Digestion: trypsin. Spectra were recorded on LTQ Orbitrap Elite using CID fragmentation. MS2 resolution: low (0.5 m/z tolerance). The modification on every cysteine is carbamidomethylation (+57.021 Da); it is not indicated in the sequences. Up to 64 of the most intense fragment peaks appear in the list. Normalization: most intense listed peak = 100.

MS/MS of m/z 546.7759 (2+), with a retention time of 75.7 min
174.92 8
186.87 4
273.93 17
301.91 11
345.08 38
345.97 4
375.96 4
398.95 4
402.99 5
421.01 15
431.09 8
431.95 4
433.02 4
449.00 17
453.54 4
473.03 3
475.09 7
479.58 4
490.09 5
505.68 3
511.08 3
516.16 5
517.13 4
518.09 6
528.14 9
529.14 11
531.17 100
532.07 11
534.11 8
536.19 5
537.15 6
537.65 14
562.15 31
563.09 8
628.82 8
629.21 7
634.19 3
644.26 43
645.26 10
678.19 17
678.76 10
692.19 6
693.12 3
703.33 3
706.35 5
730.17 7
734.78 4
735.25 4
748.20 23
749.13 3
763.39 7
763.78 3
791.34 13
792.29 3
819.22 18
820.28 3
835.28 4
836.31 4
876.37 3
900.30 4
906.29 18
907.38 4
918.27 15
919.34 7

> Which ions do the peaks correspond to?
174.92  y1 +R
345.08  y3 +AV
531.17  y4 +W
644.26  y5 +L
791.34  y6 +F
906.29  y7 +D
511.08  y8++ +D
186.87  b2 +AD
301.91  b3 +D
449.00  b4 +F
562.15  b5 +L
748.20  b6 +W
819.22  b7 +A
918.27  b8 +V
431.09  b4-H2O
730.17  b6-H2O
900.30  b8-H2O
273.93  a3
421.01  a4
534.11  a5
537.65  p-H2O++
532.07  y4 13C
563.09  b5 13C
645.26  y5 13C
749.13  b6 13C
792.29  y6 13C
820.28  b7 13C
907.38  y7 13C
919.34  b8 13C

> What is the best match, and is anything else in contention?
ADDFLWAVR 0.99

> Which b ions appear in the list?
b2, b3, b4, b5, b6, b7 and b8.

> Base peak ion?
For m/z 531.17, the assignment is y4: the last 4 residues (WAVR), charge 1+.